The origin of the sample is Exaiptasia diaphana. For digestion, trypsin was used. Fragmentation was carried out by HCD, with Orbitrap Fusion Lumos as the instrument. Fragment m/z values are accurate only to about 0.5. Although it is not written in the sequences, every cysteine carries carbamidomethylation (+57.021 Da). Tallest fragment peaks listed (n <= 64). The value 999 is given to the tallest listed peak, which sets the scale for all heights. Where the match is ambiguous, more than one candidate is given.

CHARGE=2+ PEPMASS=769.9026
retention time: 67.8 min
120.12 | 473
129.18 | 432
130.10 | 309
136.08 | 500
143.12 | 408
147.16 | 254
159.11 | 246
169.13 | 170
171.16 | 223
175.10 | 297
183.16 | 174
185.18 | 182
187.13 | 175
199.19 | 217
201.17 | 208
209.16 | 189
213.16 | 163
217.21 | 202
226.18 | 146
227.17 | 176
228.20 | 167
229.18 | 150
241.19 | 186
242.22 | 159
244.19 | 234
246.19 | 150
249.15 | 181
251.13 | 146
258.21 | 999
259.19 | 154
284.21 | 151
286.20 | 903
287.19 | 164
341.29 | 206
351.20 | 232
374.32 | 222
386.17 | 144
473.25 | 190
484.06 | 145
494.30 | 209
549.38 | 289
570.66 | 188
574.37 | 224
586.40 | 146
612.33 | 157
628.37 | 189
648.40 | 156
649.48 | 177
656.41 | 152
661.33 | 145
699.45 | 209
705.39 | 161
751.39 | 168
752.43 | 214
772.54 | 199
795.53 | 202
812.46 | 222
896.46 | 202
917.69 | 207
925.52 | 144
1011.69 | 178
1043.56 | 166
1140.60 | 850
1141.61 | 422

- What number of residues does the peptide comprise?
  13 residues in total.

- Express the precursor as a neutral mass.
  The calculation (m/z − 1.00728) × 2 returns 1537.791 Da.

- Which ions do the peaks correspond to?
  a2 at 258.21 | b2 at 286.20 | y10 at 1140.60 | imm F at 120.12 | y1-H2O at 129.18 | y10+i at 1141.61 | y5 at 549.38 | y1 at 147.16 | y2-NH3 at 244.19 | y7 at 795.53 | y8 at 896.46 | y9 at 1043.56 | y6 at 648.40

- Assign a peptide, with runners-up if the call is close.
  WVIPFTFVSSNNK (confidence 99%)

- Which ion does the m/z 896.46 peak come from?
  That peak, m/z 896.46, is y8: the last 8 residues (TFVSSNNK), charge 1+.

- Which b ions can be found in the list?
  b2.

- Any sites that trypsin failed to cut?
  Missed sites: 0.